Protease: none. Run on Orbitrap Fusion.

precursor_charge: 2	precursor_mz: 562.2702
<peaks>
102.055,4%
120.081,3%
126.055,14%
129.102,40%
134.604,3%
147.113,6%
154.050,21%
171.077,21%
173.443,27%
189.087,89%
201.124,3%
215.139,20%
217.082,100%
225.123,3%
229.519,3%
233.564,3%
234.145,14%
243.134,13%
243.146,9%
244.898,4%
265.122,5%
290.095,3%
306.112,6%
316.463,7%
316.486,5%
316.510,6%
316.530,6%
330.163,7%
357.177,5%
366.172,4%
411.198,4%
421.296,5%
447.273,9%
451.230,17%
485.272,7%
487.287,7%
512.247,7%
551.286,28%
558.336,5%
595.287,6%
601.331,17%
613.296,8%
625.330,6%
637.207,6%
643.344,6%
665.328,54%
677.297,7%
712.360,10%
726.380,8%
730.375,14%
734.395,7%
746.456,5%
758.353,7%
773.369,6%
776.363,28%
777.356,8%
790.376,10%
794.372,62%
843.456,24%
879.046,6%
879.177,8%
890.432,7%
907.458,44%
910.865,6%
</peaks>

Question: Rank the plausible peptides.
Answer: {"SEIENKGTM[+15.9949]V": "near certain, 99%"}

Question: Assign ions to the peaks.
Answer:
102.055,immonium E
189.087,a2
201.124,y2-CH4SO
215.139,internal EI-CO
217.082,b2
225.123,internal EI-H2O
243.134,internal EI
243.146,internal NK
265.122,y2
306.112,internal GTM[+15.9949]
330.163,b3
357.177,internal IEN
366.172,y3
485.272,internal IENK
487.287,y5-CH4SO
551.286,y5
601.331,y6-CH4SO
665.328,y6
730.375,y7-CH4SO
776.363,y7-H2O
794.372,y7
843.456,y8-CH4SO
890.432,y8-NH3
907.458,y8

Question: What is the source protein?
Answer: Zinc finger protein 318 (ZNF318, Q5VUA4), residues 430 to 439.

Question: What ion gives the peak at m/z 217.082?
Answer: The peak at m/z 217.082 comes from b2, that is, the first 2 residues (SE), charge 1+.